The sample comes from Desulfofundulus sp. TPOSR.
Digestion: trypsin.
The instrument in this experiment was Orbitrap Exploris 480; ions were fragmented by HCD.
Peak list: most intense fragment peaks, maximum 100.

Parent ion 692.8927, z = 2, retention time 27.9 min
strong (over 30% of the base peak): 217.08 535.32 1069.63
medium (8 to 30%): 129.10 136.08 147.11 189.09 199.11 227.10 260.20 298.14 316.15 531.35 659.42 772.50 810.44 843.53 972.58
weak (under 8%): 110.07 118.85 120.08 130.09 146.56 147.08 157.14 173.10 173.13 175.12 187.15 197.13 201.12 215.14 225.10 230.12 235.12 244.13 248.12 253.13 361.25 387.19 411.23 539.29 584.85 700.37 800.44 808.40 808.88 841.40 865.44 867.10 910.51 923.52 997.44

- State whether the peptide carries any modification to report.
  Modifications to report: none.

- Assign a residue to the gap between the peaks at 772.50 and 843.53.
  Gap 71.03: alanine (A), residue mass 71.04.

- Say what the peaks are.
  y1 147.11, y2 260.20, y5 531.35, y6 659.42, y7 772.50, y8 843.53, y9 972.58, y10 1069.63, y10++ 535.32, y11++ 584.85, b2 217.08, b3 316.15, y1-H2O 129.10, y1-NH3 130.09, b3-H2O 298.14, a2 189.09, internal-VP 197.13, internal-PE-CO 199.11, internal-PE 227.10, internal-QT 230.12, internal-PEAL 411.23, internal-PEALQ 539.29

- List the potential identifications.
  1. SEVPEALQTGIIK: 0.99

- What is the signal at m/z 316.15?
  Ion b3 is the peak at m/z 316.15: the first 3 residues (SEV), charge 1+.

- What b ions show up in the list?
  b2 and b3.

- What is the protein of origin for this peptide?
  TRAP-type C4-dicarboxylate transport system, substrate-binding protein (SAMN02745219_00230, A0A1M6APT6, Desulfofundulus thermosubterraneus), residues 205 to 217.